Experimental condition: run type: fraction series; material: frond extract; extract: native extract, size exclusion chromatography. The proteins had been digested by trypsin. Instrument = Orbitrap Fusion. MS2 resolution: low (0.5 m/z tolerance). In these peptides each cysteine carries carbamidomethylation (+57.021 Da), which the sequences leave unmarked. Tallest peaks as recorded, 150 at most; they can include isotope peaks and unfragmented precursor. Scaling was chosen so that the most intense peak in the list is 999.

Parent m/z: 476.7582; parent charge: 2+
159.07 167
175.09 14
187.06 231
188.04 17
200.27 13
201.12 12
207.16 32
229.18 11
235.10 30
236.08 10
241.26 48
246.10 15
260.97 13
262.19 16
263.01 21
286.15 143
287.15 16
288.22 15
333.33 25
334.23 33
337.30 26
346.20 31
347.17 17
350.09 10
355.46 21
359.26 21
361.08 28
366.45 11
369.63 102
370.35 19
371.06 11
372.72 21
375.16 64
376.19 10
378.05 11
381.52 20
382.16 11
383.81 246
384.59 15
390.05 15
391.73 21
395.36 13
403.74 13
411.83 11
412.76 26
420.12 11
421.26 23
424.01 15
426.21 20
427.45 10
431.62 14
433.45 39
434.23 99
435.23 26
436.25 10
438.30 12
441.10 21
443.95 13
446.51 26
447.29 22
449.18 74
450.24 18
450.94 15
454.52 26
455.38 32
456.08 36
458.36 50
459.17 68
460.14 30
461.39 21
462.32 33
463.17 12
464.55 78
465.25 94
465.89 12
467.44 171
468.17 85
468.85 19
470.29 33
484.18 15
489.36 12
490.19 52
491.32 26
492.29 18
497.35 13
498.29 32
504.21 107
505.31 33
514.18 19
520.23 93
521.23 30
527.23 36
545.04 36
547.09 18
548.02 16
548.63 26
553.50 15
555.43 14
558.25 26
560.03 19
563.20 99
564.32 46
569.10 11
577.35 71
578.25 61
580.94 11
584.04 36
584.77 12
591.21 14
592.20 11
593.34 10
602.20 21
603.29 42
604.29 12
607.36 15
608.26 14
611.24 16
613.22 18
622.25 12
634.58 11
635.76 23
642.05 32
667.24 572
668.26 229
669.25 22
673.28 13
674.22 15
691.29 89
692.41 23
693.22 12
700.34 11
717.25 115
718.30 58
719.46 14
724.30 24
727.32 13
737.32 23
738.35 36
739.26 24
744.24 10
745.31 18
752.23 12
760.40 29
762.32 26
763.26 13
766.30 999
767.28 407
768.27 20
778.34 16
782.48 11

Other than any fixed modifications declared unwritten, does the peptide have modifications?
None.

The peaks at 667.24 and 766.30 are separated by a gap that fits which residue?
A difference of 99.06 is observed; it matches valine (V), residue mass 99.07.

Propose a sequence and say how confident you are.
SVVYESLR (0.99)

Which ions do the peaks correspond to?
159.07 a2; 187.06 b2; 286.15 b3; 375.16 y3; 376.19 y3 M+1; 383.81 y6^2+; 449.18 b4; 450.24 b4 M+1; 504.21 y4; 505.31 y4 M+1; 667.24 y5; 668.26 y5 M+1; 760.40 b7-H2O; 766.30 y6; 767.28 y6 M+1